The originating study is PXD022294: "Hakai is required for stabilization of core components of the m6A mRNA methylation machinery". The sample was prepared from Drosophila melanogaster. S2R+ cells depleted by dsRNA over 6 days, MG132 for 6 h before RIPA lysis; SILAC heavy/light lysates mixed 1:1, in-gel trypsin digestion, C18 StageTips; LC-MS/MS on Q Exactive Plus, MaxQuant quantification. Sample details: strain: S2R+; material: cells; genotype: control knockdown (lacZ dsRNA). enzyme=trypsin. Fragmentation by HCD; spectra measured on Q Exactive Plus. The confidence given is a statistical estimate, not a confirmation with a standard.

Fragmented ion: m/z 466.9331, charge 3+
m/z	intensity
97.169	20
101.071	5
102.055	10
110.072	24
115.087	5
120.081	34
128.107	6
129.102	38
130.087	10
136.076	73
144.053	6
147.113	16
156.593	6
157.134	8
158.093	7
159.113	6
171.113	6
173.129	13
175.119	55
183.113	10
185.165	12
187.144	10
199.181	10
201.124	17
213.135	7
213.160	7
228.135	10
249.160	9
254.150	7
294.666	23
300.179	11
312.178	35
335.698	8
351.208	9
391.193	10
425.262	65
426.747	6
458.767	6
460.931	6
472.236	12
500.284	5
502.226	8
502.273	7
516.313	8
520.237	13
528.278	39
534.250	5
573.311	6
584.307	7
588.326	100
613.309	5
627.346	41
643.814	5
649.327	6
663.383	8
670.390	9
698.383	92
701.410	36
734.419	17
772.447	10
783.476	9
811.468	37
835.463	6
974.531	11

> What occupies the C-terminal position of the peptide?
Arginine, R.

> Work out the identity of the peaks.
102.055  imm(E)
110.072  imm(H)
136.076  imm(Y)
156.593  y(2)^2+
158.093  y(1)-NH3
171.113  internal-VA
175.119  y(1)
213.135  y(3)^2+
294.666  y(4)^2+
312.178  y(2)
351.208  y(5)^2+
425.262  y(3)
460.931  precursor-H2O^3+
500.284  a(4)
528.278  b(4)
588.326  y(4)
627.346  b(5)
670.390  a(6)
698.383  b(6)
701.410  y(5)
772.447  y(6)
783.476  a(7)
811.468  b(7)
974.531  b(8)

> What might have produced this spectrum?
LREEVALYLHR, probability 99%